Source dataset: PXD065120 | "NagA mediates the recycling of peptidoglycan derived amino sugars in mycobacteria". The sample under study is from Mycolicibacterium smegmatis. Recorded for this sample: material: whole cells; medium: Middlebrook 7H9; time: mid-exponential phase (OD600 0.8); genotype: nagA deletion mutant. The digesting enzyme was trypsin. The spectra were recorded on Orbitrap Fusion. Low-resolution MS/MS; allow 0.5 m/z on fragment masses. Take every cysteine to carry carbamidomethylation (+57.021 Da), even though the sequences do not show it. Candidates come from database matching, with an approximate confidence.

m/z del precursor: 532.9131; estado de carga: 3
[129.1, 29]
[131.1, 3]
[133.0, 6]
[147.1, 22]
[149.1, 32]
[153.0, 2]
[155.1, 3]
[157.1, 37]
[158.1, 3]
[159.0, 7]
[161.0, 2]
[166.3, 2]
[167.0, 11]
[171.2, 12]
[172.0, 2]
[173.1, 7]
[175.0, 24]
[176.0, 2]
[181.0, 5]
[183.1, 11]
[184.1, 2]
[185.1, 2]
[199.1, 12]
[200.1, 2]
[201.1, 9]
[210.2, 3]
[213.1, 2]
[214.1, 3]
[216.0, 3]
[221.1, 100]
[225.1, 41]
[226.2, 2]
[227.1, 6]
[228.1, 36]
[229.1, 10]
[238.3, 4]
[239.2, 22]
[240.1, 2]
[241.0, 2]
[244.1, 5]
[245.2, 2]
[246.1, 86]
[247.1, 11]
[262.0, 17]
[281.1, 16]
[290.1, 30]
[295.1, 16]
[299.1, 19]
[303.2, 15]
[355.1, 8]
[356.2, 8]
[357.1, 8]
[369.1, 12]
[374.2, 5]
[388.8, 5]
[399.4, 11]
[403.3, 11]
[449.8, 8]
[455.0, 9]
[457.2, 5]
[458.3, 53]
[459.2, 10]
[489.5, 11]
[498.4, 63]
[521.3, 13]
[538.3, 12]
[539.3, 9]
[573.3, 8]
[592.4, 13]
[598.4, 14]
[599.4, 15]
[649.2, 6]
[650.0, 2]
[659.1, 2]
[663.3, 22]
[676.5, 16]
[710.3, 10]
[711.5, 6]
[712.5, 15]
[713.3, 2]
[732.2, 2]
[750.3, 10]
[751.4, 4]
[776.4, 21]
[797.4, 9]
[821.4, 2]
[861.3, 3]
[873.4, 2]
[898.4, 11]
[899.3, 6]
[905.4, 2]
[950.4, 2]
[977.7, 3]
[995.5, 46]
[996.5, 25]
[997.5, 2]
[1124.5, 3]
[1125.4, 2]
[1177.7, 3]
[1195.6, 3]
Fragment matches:
246.1	y2 or b3
498.4	y9^2
458.3	y4
995.5	y9
157.1	b2-H2O or y1-H2O
228.1	y2-H2O or b3-H2O
996.5	y9 isotope
175.0	y1 or b2
147.1	a2
676.5	y13^2 or b14^2
303.2	b4
598.4	y11^2
399.4	y7^2 or y11^3
898.4	y8
710.3	y6
459.2	y4 isotope
797.4	y7
573.3	y5
449.8	y8^2
899.3	y8 isotope
374.2	a5
1124.5	y10
1195.6	y11
1125.4	y10 isotope
Peptide call: SSAGVAEPTSHDPDAR 0.99
Chemical formula: C64H101N21O27 | Monoisotopic mass: 1595.7176 Da | Mass error: -0.1 ppm | Explained intensity: 42% | Cleavages seen: 9 of 15 | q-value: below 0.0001 | Protein match: Tryptophan synthase beta chain (trpB, I7G1G4) | Residues: 12-27 | Taxon: Mycolicibacterium smegmatis | Measured neutral mass: 1595.717 Da | Residues the ladder does not order: S1-G4, P13-R16